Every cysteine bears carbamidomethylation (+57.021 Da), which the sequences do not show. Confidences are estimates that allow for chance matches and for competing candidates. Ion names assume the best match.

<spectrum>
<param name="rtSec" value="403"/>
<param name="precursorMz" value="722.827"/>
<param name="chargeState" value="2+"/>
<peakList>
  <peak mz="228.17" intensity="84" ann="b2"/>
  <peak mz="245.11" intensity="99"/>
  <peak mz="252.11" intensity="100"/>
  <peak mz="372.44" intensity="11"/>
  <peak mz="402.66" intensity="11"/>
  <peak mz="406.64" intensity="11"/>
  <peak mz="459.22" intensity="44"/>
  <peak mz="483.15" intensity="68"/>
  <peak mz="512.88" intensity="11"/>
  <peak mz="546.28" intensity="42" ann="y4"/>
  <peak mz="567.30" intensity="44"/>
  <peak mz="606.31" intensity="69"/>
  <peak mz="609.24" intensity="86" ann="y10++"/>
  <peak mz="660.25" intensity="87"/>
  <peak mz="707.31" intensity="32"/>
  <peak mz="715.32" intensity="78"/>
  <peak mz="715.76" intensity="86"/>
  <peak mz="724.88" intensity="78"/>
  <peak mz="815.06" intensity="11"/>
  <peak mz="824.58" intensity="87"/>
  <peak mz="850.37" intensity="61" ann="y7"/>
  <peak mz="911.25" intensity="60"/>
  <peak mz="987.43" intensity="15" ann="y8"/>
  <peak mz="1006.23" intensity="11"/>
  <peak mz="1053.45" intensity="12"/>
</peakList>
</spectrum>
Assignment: KVDDHSGCIEER, probability 90%
Molecular formula: C57H93N19O23S; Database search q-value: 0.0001; Protein's organism: Saccharomyces cerevisiae

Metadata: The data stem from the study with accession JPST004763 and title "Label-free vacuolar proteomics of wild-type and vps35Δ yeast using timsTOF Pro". The sample was sourced from Saccharomyces cerevisiae. Sample conditions: strain: BY4741; material: isolated vacuoles; genotype: vps35 deletion; time: stationary phase. The sample was digested using trypsin. The instrument in this experiment was timsTOF Pro.